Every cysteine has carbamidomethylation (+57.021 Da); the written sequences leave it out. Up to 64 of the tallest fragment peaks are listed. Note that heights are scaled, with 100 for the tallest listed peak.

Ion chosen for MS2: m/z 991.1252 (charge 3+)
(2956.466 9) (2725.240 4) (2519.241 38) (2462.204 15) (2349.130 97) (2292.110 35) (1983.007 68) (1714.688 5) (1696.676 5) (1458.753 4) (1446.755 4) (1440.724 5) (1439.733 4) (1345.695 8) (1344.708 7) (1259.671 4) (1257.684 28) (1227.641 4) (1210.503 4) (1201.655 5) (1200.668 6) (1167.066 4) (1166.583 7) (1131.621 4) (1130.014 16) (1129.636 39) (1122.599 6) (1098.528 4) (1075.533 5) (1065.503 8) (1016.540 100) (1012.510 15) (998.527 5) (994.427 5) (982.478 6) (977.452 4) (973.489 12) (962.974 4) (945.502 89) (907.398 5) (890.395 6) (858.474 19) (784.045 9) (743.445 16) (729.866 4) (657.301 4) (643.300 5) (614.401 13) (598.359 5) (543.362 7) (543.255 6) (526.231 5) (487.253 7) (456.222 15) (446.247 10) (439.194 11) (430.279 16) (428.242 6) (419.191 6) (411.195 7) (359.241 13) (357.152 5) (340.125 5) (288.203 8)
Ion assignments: 643.300 = b5; 1065.503 = b19^2+; 1075.533 = b9; 1130.014 = b20^2+; 1440.724 = b12
Top candidate: RHAYDYGVIHLN[Deamidated]PDSFGGEEPGGAGGALGG
Certainty: possible, 45%
Alternatives: anything else, possible, 55%
Precursor neutral mass: 2970.354 Da

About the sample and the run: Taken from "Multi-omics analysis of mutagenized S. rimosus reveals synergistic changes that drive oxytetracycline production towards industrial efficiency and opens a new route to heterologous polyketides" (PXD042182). This sample is of Streptomyces rimosus subsp. rimosus origin. The digest was prepared with trypsin. MS instrument: Q Exactive HF. These are deconvoluted peaks, so an ion of higher charge, the precursor included, can appear at its 1+ m/z.